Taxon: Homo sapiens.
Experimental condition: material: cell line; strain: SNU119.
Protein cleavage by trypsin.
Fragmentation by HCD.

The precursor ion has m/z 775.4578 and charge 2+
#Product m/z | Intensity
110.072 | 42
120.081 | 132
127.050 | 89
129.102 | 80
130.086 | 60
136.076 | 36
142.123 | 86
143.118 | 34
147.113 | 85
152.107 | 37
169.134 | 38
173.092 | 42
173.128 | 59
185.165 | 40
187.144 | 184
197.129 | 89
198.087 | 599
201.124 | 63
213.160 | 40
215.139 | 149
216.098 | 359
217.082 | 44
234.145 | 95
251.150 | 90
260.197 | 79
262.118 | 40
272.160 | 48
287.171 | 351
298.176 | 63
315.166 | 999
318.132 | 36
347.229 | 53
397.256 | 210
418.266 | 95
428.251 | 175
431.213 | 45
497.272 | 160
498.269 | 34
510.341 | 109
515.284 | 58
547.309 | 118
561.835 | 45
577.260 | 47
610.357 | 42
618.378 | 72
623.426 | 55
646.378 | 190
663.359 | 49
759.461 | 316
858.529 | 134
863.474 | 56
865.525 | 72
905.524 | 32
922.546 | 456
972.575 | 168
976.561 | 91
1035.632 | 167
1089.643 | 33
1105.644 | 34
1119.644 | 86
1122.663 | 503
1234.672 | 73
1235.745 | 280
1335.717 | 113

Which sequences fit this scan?
[+43.0058]-TAVISIGNQLLHLK 99%

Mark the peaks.
147.113 y1 +K; 260.197 y2 +L; 397.256 y3 +H; 510.341 y4 +L; 623.426 y5 +L; 865.525 y7 +NQ; 922.546 y8 +G; 1035.632 y9 +I; 1122.663 y10 +S; 561.835 y10(2+); 1235.745 y11 +I; 618.378 y11(2+); 216.098 b2 +[+43.0058]-TA; 315.166 b3 +V; 428.251 b4 +I; 515.284 b5 +S; 129.102 y1-H2O; 130.086 y1-NH3; 905.524 y8-NH3; 1105.644 y10-NH3; 198.087 b2-H2O; 497.272 b5-H2O; 610.357 b6-H2O; 287.171 a3; 173.128 internal IS-CO; 185.165 internal VI-CO; 201.124 internal IS; 213.160 internal VI; 251.150 internal LH; 110.072 Imm-H